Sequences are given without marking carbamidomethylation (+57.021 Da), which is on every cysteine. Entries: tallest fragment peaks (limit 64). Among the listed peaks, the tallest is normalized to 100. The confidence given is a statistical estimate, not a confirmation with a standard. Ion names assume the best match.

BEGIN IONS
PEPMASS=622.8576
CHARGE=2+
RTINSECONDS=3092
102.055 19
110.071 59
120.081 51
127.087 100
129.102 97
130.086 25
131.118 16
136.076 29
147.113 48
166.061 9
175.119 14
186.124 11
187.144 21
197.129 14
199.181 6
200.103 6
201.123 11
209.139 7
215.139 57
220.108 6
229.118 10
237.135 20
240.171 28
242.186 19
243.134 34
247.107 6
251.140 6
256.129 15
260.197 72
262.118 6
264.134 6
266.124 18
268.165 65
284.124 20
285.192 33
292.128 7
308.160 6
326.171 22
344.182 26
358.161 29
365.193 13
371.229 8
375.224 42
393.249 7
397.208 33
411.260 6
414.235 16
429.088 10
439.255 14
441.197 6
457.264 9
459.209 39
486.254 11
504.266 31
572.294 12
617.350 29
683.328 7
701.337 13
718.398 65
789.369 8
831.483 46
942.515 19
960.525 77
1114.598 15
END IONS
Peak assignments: y1 +K = 147.11, y2 +L = 260.20, y3 +D = 375.22, y4 +E = 504.27, y5 +L = 617.35, y6 +T = 718.40, y7 +L = 831.48, y8 +E = 960.53, b2 +[Carbamyl]-LK = 285.19, b3 +E = 414.24, b6 2+ +LTL = 371.23, y1-NH3 = 130.09, y2-H2O = 242.19, y4-H2O = 486.25, y8-H2O = 942.52, b2-NH3 = 268.17, b3-NH3 = 397.21, a1 = 129.10, LT-CO internal = 187.14, LT-H2O internal = 197.13, DL-CO internal = 201.12, LT internal = 215.14, DL internal = 229.12, EL internal = 243.13, ELT-H2O internal = 326.17, ELT internal = 344.18, LED internal = 358.16, ELTL internal = 457.26, TLED internal = 459.21, immonium E = 102.06
Best candidate: [Carbamyl]-LKELTLEDLK, probability 98%
Elemental formula: C55H97N13O19 | Precursor error: -1.4 ppm | Intensity explained: 64% | Protein: Monocyte differentiation antigen CD14 (CD14, P08571) | Position in protein: 118-127 | Protein's organism: Homo sapiens | Neutral mass: 1243.701 Da

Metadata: This sample is of Homo sapiens origin. The sample: clinical group: histologically normal; time: adult; material: monocytes; extract: SDS-PAGE gel protein fractionation; method: gel fractionation, LTQ Orbitrap Velos; fraction: 24. Peptides were generated by digestion with trypsin. Method used for fragmentation: HCD.